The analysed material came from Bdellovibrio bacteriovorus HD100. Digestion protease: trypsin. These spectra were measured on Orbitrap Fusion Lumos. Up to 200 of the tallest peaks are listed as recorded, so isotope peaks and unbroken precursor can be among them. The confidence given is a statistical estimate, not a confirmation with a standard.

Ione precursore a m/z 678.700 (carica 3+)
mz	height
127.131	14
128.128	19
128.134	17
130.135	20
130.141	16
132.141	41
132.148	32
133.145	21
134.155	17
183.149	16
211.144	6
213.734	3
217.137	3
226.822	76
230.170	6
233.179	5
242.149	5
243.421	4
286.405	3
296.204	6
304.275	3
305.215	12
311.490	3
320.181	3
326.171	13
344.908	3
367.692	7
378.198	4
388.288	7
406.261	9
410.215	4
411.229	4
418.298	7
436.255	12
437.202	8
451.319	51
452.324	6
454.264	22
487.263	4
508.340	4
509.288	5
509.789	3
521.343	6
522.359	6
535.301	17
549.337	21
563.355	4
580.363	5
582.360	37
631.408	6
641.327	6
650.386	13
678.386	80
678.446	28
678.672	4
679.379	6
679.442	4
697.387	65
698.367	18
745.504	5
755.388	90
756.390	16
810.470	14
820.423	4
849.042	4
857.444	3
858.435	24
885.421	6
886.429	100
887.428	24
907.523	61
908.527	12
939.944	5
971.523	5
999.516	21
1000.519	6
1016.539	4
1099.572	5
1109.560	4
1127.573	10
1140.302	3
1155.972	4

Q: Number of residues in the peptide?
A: 12 amino acid residues.

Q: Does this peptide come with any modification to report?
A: Yes. Modification list: a TMTpro tag on the N-terminus and a TMTpro tag on K12.

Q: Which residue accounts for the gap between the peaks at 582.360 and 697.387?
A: The two peaks differ by 115.027; this matches aspartate (D), residue mass 115.027.

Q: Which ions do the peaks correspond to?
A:
451.319,y1 +K[TMTpro]
582.360,y2 +M
697.387,y3 +D
810.470,y4 +I
907.523,y5 +P
454.264,y5++
406.261,b1 +[TMTpro]-T
535.301,b2 +E
698.367,b3 +Y
755.388,b4 +G
886.429,b5 +M
999.516,b6 +I
1127.573,b7 +Q
679.379,y3-H2O
509.288,y6-H2O++
1109.560,b7-H2O
858.435,a5
971.523,a6
1099.572,a7
183.149,internal-PI-CO
211.144,internal-PI
242.149,internal-IQ
326.171,internal-PID
305.215,cleaved tag
127.131,reporter
128.128,reporter
128.134,reporter
130.135,reporter
130.141,reporter
132.141,reporter
132.148,reporter
133.145,reporter
134.155,reporter
452.324,y1 isotope
509.789,y6-H2O++ isotope
756.390,b4 isotope
887.428,b5 isotope
908.527,y5 isotope
1000.519,b6 isotope

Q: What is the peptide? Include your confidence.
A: [TMTpro]-TEYGMIQPIDMK[TMTpro] (high)

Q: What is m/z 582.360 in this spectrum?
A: At m/z 582.360 the ion is y2, which denotes the last 2 residues (MK), charge 1+.

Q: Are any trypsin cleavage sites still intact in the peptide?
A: Zero.

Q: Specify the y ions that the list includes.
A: y1, y2, y3, y4 and y5.